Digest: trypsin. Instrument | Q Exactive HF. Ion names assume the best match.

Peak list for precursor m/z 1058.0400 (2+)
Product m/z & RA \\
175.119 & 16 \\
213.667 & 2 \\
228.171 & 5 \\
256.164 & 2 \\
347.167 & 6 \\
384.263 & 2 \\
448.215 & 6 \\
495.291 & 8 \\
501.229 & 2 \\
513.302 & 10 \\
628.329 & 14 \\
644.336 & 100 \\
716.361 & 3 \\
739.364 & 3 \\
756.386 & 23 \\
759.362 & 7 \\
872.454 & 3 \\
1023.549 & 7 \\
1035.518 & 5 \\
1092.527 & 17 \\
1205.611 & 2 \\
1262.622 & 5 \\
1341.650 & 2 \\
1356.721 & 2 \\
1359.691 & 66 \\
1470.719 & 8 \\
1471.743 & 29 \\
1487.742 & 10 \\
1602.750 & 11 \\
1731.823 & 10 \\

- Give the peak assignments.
  y1 +R (175.119) | y3 +GD (347.167) | y4 +T (448.215) | y6 +PV (644.336) | y7 +D (759.362) | y8 +L (872.454) | y9 +Y (1035.518) | y10 +G (1092.527) | y11 +L (1205.611) | y12 +G (1262.622) | y13 +P (1359.691) | y14 +Q (1487.742) | y15 +D (1602.750) | y16 +E (1731.823) | b3 +VGV (256.164) | b4 +K (384.263) | b5 +E (513.302) | b6 +D (628.329) | b7 +Q (756.386) | b10 +PGL (1023.549) | b13 +GYL (1356.721) | b14 +D (1471.743) | y14-NH3 (1470.719) | b5-H2O (495.291) | b7-NH3 (739.364) | a3 (228.171) | int(KEDQ) (501.229)

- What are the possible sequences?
  VGVKEDQPGLGYLDPVTGDR
P(correct): 99%

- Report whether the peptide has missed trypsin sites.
  Missed sites: 1, after K4.

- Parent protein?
  Glutamate ABC transporter substrate-binding protein (NMQ05_06635, A0ACD4BA15, Microbacterium maritypicum), residues 73 to 92 (not unique: other genes encoding it, 1).

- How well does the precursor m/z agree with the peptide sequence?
  The computed m/z is 1058.0395; the error is therefore +0.5 ppm.

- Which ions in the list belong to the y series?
  y1, y3, y4, y6, y7, y8, y9, y10, y11, y12, y13, y14, y15 and y16.